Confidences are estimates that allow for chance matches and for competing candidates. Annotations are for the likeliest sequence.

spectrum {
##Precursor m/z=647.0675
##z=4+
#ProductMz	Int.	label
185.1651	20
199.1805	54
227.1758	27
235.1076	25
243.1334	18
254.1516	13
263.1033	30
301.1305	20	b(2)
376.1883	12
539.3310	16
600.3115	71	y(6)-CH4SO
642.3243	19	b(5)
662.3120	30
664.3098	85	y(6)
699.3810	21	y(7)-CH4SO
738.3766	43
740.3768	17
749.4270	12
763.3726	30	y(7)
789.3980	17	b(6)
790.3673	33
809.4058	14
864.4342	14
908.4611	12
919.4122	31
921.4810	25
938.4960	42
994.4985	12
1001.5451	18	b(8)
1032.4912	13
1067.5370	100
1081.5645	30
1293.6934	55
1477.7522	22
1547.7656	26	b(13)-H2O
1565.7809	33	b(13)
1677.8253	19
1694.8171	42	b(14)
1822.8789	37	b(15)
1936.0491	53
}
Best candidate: HYEIVFLVHPDQSEQVGGM(ox)VER
Confidence: highly likely, 90%
Mods: oxidation on M19 | Elemental formula: C114H173N31O36S | Calculated monoisotopic mass: 2584.2380 Da | Mass error: +1.1 ppm | Intensity explained: 35% | Bond coverage: 8 of 21 | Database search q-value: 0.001 | Taxon: Pseudomonas aeruginosa

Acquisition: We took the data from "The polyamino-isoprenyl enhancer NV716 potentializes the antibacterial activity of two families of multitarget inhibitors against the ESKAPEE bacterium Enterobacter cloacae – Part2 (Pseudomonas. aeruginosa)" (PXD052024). The sample derives from Pseudomonas aeruginosa BWHPSA046. Conditions of this sample: strain: PAO1; material: total cell lysate; extract: streptavidin enrichment of desthiobiotin-clicked proteins. Protein cleavage by trypsin. Instrument: Q Exactive Plus. Processing: isotope clusters collapsed and converted to charge 1; other peaks left as measured.